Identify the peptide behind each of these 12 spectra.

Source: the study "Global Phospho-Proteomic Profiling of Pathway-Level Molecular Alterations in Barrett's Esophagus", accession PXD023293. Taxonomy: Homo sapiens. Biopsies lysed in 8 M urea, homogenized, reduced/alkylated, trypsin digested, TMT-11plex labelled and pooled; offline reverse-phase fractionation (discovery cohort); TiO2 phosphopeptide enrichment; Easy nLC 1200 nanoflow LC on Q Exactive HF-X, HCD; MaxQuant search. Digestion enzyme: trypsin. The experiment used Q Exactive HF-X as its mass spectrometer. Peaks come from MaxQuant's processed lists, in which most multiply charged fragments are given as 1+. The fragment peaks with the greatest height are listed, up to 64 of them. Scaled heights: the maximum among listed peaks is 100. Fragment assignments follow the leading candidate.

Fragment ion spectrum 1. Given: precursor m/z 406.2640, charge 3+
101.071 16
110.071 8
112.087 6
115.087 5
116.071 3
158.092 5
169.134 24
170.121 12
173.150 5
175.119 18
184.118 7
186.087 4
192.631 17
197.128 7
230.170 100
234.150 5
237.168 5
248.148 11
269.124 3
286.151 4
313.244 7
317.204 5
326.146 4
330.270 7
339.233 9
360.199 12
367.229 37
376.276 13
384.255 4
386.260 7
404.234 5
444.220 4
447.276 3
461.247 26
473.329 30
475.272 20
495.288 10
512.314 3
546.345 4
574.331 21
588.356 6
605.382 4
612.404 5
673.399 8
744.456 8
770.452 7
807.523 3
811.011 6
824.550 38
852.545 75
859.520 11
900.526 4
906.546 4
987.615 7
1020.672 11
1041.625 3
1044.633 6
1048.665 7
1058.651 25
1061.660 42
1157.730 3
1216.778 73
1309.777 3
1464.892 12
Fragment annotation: 376.28: y1; 473.33: y2; 237.17: y2++; 317.20: b1; 404.23: b2; 475.27: b3; 588.36: b4; 744.46: b5; 612.40: y3-NH3; 447.28: a3; 1216.78: precursor; 112.09: immonium R-NH3; 230.17: intact tag
Suggested sequence: (tmt)-SSALRPK(tmt) (prob. 0.90)
Backbone bonds with an ion: 6 of 6

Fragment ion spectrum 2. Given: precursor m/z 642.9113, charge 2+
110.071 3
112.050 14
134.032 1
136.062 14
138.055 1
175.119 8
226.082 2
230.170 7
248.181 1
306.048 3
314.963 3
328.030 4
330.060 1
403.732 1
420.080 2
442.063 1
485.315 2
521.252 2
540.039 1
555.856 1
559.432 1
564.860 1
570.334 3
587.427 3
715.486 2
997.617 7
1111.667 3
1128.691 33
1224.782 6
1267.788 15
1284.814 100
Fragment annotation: 175.12: y1; 570.33: y5; 587.43: b1; 715.49: b2; 997.62: b5; 555.86: b6++; 559.43: a1; 1284.81: precursor; 230.17: intact tag
Suggested sequence: (tmt)-K(tmt)QPGQLR (prob. 0.90)
Backbone bonds with an ion: 4 of 6

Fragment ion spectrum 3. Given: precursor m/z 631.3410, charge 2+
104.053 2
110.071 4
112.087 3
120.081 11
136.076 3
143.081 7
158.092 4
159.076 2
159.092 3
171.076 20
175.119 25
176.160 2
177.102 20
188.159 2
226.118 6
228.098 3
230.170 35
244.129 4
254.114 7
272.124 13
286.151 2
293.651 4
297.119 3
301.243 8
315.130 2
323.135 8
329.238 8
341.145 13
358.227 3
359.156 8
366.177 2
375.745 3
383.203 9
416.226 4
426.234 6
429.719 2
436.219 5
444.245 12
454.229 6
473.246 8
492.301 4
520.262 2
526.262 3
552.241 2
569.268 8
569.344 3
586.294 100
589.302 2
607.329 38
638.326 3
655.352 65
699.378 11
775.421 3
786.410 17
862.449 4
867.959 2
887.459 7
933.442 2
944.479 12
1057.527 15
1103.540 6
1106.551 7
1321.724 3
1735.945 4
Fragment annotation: 175.12: y1; 655.35: y6; 933.44: y8; 329.24: b1; 492.30: b2; 607.33: b3; 775.42: b5; 862.45: b6; 158.09: y1-NH3; 286.15: y2-NH3; 383.20: y3-NH3; 638.33: y6-NH3; 301.24: a1; 112.09: immonium R-NH3; 136.08: immonium Y; 230.17: intact tag
Suggested sequence: (tmt)-VYDPASPQR (prob. 0.99)
Backbone bonds with an ion: 6 of 8

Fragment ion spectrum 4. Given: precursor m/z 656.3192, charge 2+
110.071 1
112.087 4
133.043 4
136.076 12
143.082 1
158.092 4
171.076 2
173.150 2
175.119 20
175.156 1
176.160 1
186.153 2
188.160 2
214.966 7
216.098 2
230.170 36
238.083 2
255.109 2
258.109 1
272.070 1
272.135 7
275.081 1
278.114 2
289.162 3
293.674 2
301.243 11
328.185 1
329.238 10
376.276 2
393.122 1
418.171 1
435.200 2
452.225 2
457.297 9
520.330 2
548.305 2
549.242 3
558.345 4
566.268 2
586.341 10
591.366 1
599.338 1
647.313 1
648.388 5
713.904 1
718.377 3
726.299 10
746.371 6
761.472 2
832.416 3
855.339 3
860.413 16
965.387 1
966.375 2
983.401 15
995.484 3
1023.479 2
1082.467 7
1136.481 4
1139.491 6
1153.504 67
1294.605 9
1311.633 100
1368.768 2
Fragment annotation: 175.12: y1; 289.16: y2; 452.23: y3; 566.27: y4; 726.30: y5; 855.34: y6; 983.40: y7; 329.24: b1; 457.30: b2; 586.34: b3; 746.37: b4; 860.41: b5; 1023.48: b6; 158.09: y1-NH3; 272.14: y2-NH3; 435.20: y3-NH3; 549.24: y4-NH3; 965.39: y7-H2O; 966.38: y7-NH3; 301.24: a1; 558.35: a3; 718.38: a4; 832.42: a5; 995.48: a6; 647.31: precursor-H2O++; 1311.63: precursor; 112.09: immonium R-NH3; 133.04: immonium C(cam); 136.08: immonium Y; 230.17: intact tag
Suggested sequence: (tmt)-VQEC(cam)NYNR (prob. 0.99)
Backbone bonds with an ion: 7 of 7

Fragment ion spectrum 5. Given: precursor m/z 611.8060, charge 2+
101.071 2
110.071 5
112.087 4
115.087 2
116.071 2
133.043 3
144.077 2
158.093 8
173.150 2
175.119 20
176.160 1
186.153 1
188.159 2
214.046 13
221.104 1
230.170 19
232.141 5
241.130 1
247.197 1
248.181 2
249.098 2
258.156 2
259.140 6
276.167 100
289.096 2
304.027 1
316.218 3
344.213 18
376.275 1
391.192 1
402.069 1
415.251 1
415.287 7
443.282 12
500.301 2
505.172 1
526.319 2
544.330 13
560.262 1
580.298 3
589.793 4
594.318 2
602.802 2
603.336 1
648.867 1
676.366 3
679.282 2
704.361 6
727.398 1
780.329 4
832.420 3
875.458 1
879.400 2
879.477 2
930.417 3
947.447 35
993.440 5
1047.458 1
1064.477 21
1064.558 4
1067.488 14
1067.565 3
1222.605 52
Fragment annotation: 175.12: y1; 276.17: y2; 391.19: y3; 679.28: y5; 780.33: y6; 879.40: y7; 344.21: b1; 443.28: b2; 544.33: b3; 704.36: b4; 832.42: b5; 947.45: b6; 158.09: y1-NH3; 258.16: y2-H2O; 259.14: y2-NH3; 526.32: b3-H2O; 930.42: b6-NH3; 316.22: a1; 415.29: a2; 676.37: a4; 602.80: precursor-H2O++; 1222.61: precursor; 289.10: internal C(cam)Q; 505.17: internal TC(cam)QD; 101.07: immonium Q; 112.09: immonium R-NH3; 133.04: immonium C(cam); 230.17: intact tag
Suggested sequence: (tmt)-NVTC(cam)QDTR (prob. 0.99)
Backbone bonds with an ion: 7 of 7

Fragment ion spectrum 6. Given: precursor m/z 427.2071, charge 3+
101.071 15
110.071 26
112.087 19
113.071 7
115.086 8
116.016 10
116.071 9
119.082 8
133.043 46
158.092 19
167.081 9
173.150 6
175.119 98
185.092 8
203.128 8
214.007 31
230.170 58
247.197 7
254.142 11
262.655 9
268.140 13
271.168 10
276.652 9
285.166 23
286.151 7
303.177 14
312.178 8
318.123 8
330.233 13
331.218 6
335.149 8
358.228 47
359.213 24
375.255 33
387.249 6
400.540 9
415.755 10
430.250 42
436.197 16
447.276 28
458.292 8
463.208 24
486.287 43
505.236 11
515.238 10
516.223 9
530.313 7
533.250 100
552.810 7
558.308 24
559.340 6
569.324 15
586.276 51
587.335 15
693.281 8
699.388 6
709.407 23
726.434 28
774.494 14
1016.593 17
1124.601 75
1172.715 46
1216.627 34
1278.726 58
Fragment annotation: 175.12: y1; 335.15: y2; 436.20: y3; 533.25: y4; 693.28: y5; 358.23: b1; 486.29: b2; 587.34: b3; 158.09: y1-NH3; 318.12: y2-NH3; 515.24: y4-H2O; 516.22: y4-NH3; 569.32: b3-H2O; 330.23: a1; 458.29: a2; 559.34: a3; 101.07: immonium Q; 112.09: immonium R-NH3; 133.04: immonium C(cam); 230.17: intact tag
Suggested sequence: (tmt)-QQTC(cam)PTC(cam)R (prob. 0.99)
Backbone bonds with an ion: 7 of 7

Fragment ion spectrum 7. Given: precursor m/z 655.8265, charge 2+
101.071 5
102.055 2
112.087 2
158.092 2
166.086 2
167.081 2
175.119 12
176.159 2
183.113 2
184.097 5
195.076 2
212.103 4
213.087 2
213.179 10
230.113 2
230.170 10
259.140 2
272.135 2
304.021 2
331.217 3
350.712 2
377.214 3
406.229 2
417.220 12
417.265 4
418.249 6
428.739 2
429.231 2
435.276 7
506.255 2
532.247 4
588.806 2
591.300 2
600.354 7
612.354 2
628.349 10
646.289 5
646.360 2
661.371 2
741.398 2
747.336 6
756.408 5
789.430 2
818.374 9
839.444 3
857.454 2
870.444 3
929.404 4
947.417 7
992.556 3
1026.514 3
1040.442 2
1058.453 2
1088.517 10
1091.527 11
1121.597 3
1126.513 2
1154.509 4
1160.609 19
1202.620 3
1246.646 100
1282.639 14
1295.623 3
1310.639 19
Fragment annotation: 175.12: y1; 377.21: y3; 506.26: y4; 992.56: y6; 1121.60: y7; 158.09: y1-NH3; 259.14: y2-NH3; 612.35: b3-CH4SO; 741.40: b4-CH4SO; 870.44: b5-CH4SO; 1310.64: precursor; 102.06: immonium E; 112.09: immonium R-NH3; 230.17: intact tag
Suggested sequence: (ac)-M(ox)EK(tmt)EETTR (prob. 0.90)
Backbone bonds with an ion: 5 of 7

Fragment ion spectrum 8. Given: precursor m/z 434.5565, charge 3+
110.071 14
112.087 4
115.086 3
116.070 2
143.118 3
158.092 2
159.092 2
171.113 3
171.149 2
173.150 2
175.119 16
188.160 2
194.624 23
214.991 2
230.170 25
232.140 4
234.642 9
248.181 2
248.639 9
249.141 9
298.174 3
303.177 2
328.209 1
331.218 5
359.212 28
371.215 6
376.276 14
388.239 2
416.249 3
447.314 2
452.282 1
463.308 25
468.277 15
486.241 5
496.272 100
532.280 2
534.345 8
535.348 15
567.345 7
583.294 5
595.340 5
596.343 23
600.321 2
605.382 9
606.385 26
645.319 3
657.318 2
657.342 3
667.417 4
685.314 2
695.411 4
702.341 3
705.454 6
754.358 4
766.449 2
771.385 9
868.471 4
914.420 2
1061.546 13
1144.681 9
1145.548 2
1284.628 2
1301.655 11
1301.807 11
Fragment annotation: 175.12: y1; 331.22: y2; 388.24: y3; 194.62: y3++; 600.32: y5; 657.34: y6; 771.39: y7; 416.25: b1; 645.32: b3; 702.34: b4; 914.42: b6; 158.09: y1-NH3; 371.22: y3-NH3; 486.24: y4-NH3; 583.29: y5-NH3; 754.36: y7-NH3; 685.31: b4-NH3; 1301.66: precursor; 112.09: immonium R-NH3; 159.09: immonium W; 230.17: intact tag
Suggested sequence: (tmt)-WDNGPDGRR (prob. 0.99)
Backbone bonds with an ion: 7 of 8

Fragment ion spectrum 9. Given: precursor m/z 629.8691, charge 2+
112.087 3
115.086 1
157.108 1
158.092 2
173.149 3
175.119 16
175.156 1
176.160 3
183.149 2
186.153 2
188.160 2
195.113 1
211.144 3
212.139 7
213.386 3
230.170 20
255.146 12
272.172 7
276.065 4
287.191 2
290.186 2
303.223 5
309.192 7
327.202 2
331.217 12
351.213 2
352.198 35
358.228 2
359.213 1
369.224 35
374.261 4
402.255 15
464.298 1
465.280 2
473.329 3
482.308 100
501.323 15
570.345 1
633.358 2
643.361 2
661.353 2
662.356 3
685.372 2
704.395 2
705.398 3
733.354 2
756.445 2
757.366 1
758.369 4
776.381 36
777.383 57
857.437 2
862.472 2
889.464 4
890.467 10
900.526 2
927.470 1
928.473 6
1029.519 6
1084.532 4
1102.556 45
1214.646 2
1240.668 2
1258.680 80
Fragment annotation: 175.12: y1; 900.53: y9; 359.21: b1; 643.36: b5; 756.45: b6; 157.11: y1-H2O; 158.09: y1-NH3; 331.22: a1; 402.26: a2; 501.32: a3; 112.09: immonium R-NH3; 230.17: intact tag
Suggested sequence: (tmt)-EAVGGLQTVR (prob. 0.90)
Backbone bonds with an ion: 4 of 9

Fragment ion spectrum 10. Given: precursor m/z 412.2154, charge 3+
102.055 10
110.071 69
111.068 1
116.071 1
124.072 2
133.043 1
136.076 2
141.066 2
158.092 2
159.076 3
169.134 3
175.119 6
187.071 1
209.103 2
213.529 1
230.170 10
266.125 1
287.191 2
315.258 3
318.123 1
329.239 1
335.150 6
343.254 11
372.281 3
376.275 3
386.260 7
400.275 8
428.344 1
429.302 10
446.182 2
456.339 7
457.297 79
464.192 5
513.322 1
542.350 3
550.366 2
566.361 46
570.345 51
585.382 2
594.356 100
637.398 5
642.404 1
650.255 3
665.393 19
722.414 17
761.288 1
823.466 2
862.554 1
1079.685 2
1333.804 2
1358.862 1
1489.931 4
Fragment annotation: 175.12: y1; 335.15: y2; 464.19: y3; 650.26: y5; 343.25: b1; 456.34: b2; 585.38: b3; 642.40: b4; 158.09: y1-NH3; 318.12: y2-NH3; 446.18: y3-H2O; 761.29: y6-H2O; 315.26: a1; 428.34: a2; 102.06: immonium E; 133.04: immonium C(cam); 230.17: intact tag
Suggested sequence: (tmt)-LLEGEEC(cam)R (prob. 0.90)
Backbone bonds with an ion: 7 of 7

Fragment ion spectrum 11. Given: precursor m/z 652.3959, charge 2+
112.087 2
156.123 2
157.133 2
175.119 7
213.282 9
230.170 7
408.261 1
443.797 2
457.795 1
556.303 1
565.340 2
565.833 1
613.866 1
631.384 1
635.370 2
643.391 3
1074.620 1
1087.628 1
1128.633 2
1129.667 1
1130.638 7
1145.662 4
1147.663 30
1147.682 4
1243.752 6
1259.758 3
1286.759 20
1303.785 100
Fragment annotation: 175.12: y1; 457.80: b4++; 1129.67: b6; 565.34: b6++; 643.39: precursor-H2O++; 1303.79: precursor; 112.09: immonium R-NH3; 230.17: intact tag
Suggested sequence: (tmt)-NK(tmt)NVTNR (prob. 0.85)
Backbone bonds with an ion: 2 of 6

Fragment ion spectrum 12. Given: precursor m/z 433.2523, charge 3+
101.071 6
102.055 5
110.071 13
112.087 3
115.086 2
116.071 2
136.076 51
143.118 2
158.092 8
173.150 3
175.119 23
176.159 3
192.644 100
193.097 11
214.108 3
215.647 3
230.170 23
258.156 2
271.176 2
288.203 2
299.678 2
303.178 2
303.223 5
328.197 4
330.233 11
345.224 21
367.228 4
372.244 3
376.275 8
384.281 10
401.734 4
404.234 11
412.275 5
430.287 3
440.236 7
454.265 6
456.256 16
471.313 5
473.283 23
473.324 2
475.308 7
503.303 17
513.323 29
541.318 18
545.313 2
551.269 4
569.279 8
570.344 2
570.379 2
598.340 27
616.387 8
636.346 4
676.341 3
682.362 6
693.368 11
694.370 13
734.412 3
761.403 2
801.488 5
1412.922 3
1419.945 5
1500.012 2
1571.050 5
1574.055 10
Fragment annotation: 175.12: y1; 303.18: y2; 440.24: y3; 569.28: y4; 682.36: y5; 404.23: b2; 503.30: b3; 616.39: b4; 158.09: y1-NH3; 551.27: y4-H2O; 475.31: a3; 101.07: immonium Q; 102.06: immonium E; 110.07: immonium H; 112.09: immonium R-NH3; 230.17: intact tag
Suggested sequence: (tmt)-SSVLIEHQR (prob. 0.99)
Backbone bonds with an ion: 7 of 8